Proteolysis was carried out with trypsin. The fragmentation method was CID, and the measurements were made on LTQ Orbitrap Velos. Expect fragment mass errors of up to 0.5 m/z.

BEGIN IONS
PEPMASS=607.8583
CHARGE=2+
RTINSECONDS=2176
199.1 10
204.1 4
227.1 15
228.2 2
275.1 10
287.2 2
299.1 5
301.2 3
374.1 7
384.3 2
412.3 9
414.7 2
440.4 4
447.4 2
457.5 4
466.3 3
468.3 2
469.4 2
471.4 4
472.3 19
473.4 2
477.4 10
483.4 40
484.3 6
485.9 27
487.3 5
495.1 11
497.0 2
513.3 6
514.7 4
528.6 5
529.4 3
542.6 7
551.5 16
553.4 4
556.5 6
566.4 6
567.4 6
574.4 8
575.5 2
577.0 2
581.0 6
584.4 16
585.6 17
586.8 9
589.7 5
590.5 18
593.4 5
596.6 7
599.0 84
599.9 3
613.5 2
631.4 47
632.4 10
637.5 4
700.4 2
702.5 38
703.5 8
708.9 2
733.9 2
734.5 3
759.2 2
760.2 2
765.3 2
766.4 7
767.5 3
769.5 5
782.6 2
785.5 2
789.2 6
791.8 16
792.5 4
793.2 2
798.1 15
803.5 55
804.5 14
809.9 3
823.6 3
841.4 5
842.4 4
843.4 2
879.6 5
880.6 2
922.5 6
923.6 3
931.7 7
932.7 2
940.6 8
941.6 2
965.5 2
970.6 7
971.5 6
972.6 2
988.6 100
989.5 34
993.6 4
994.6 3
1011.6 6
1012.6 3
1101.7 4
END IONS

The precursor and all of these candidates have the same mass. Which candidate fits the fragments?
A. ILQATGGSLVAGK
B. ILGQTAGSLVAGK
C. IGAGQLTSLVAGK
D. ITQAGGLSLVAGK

B: ILGQTAGSLVAGK. How many b and y ions does each candidate match? 16 for A, 21 for B, 11 for C and 13 for D.

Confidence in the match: almost certain, 99%
Fragment ions: 988.6 y11; 599.0 p-H2O^2; 803.5 y9; 631.4 y7; 702.5 y8; 989.5 y11 isotope; 485.9 y11-H2O^2; 551.5 y12^2; 584.4 b6; 227.1 b2; 804.5 y9 isotope; 495.1 y11^2; 275.1 y3; 632.4 y7 isotope; 199.1 a2; 412.3 b4; 940.6 b10; 574.4 y6; 703.5 y8 isotope; 970.6 y11-H2O; 513.3 b5; 567.4 b6-NH3; 922.5 b10-H2O; 1011.6 b11; 566.4 b6-H2O; 841.4 b9; 487.3 y5; 204.1 y2; 993.6 b11-H2O; 1101.7 y12; 823.6 b9-H2O; 466.3 y10^2; 1012.6 b11 isotope; 941.6 b10 isotope; 785.5 y9-H2O; 384.3 a4; 575.5 y6 isotope